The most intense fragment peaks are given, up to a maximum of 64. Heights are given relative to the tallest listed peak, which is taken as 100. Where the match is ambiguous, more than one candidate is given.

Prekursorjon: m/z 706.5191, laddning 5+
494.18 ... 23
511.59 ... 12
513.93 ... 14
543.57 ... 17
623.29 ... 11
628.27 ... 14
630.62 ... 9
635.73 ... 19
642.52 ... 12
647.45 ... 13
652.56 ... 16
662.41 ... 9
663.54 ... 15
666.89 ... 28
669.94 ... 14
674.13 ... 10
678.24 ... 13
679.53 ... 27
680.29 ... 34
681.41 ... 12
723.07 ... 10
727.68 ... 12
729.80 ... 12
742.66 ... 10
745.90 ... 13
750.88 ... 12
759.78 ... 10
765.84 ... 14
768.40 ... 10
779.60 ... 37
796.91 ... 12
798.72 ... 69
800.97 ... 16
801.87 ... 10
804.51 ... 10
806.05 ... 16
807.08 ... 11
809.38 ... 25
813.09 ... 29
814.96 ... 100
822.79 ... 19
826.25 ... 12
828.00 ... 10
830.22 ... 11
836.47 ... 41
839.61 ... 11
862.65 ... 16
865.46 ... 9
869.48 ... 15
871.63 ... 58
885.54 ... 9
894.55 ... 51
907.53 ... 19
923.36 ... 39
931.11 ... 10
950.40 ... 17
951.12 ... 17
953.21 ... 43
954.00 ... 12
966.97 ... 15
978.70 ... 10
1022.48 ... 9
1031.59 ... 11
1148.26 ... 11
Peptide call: SHHHEPAGETGN[+0.9840]GTSGAIYFDQVLVNEGEGFDR (75%) / something unlisted (25%)
Peak assignments:
y4 494.18
y5 623.29
y6 680.29
y7 809.38
y8 923.36
y9 1022.48
y15++ 894.55
y16++ 951.12
b5 628.27
b15++ 750.88
b16++ 779.60
b17++ 814.96
b18++ 871.63
b19++ 953.21
b23+++ 798.72
b24+++ 836.47
y6 13C 681.41

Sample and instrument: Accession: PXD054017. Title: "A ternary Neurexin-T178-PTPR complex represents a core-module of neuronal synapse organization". The study's record names Mus musculus and Rattus norvegicus. Experimental condition: material: brain membrane fraction; genotype: HA-CBLN1 knock-in; treatment: affinity purification with anti-HA-CBLN1; method: Orbitrap Elite, CID top10. The peptides result from digestion with trypsin. Fragment m/z values are accurate only to about 0.5.